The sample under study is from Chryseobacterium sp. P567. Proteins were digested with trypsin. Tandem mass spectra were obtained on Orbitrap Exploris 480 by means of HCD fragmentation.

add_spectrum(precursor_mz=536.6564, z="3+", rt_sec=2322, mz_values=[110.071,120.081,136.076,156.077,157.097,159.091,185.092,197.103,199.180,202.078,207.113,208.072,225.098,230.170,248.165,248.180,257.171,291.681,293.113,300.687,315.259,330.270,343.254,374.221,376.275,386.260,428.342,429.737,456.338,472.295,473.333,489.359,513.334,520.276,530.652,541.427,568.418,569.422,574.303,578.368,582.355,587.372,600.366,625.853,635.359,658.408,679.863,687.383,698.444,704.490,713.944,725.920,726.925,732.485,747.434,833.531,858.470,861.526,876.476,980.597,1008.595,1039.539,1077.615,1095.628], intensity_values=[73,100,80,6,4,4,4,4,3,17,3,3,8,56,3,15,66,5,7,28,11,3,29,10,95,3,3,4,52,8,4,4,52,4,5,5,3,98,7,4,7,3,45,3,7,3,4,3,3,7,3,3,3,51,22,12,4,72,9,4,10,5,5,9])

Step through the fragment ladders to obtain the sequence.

Converting the precursor at m/z 536.6564 (3+) to neutral mass gives 1606.947 Da.

The y ions, taken from the C-terminus, build up from water plus a proton (19.018):
y1 376.275: +357.257 = K(+229.16)
y2 513.334: +137.059 = H
y3 600.366: +87.032 = S
y4 747.434: +147.068 = F
y5 876.476: +129.042 = E
y6 1039.539: +163.063 = Y
Taking the last y ion from MH+ leaves 568.42 = residues not identified by this step

The b-ion series, read from the N-terminus, with a start of 1.007 (one proton):
b1 343.254: +342.247 = L/I with the terminal +229.16
b2 456.338: +113.084 = L/I
b3 569.422: +113.084 = L/I
b4 732.485: +163.063 = Y
b5 861.526: +129.041 = E
b6 1008.595: +147.069 = F
b7 1095.628: +87.033 = S
Remaining mass between the last b ion and MH+ - H2O: 494.32 = a gap consistent with H + K(+229.16)

For the matched peptide, [TMT6plex]-ILLYEFSHK[TMT6plex], the calculated mass is 1606.949 Da. The ladders do not distinguish L from I.

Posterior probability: 0.99
Explained peaks: y(1)+ 376.275, y(2)+ 513.334, y(2)++ 257.171, y(3)+ 600.366, y(3)++ 300.687, y(4)+ 747.434, y(4)++ 374.221, y(5)+ 876.476, y(6)+ 1039.539, y(6)++ 520.276, b(1)+ 343.254, b(2)+ 456.338, b(3)+ 569.422, b(4)+ 732.485, b(5)+ 861.526, b(6)+ 1008.595, b(7)+ 1095.628, y(3)-H2O+ 582.355, y(3)-H2O++ 291.681, y(5)-H2O+ 858.470, y(5)-H2O++ 429.737, b(7)-H2O+ 1077.615, a(1)+ 315.259, a(2)+ 428.342, a(3)+ 541.427, a(4)+ 704.490, a(5)+ 833.531, a(6)+ 980.597, p-H2O+++ 530.652, SH-CO internal 197.103, SH internal 225.098, YE internal 293.113, immonium H 110.071, immonium F 120.081, immonium Y 136.076, whole tag 230.170